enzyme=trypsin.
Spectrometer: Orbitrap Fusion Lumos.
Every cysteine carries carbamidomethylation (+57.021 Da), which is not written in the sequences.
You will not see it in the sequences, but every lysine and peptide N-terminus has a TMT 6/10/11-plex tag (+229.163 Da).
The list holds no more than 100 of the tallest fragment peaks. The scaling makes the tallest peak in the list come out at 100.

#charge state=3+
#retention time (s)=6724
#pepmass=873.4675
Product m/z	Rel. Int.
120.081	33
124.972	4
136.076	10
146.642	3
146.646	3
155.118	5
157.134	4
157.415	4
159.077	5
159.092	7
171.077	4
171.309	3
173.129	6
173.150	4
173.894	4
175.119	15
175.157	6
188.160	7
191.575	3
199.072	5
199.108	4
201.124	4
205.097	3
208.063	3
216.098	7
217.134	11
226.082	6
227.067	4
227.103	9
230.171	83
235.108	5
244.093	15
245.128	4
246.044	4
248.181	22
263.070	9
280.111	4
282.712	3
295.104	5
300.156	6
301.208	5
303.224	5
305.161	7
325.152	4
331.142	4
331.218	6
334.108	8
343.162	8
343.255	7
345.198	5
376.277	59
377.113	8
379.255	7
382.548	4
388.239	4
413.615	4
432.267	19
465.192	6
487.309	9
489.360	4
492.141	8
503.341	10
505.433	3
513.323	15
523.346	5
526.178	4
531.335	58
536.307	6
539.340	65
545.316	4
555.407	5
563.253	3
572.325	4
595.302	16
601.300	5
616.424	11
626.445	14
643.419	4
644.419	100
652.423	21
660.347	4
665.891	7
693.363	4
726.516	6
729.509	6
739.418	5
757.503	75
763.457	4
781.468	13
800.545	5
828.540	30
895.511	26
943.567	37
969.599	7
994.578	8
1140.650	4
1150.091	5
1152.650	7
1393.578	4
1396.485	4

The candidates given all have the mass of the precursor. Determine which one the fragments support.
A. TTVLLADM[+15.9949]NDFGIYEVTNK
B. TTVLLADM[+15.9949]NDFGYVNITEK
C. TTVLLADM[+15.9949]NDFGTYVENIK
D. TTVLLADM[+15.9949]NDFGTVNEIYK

The answer is D.

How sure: confident
Assigned peaks:
120.081	imm(F)
136.076	imm(Y)
159.077	internal GT
173.129	internal TV-CO
201.124	internal TV
205.097	internal FG
216.098	internal NE-CO
226.082	internal NE-H2O
230.171	cleaved tag
244.093	internal NE
263.070	internal DM[+15.9949]
300.156	internal LAD
303.224	a1
325.152	internal VNE-H2O
331.218	b1
334.108	internal ADM[+15.9949]
343.162	internal VNE
376.277	y1
377.113	internal DM[+15.9949]N
432.267	b2
492.141	internal DM[+15.9949]ND
503.341	a3
513.323	b3-H2O
531.335	b3
539.340	y2
616.424	a4
644.419	b4
652.423	y3
729.509	a5
757.503	b5
763.457	y4-H2O
781.468	y4
800.545	a6
828.540	b6
895.511	y5
943.567	b7
994.578	y6
1140.650	b9-CH4SO
1152.650	y8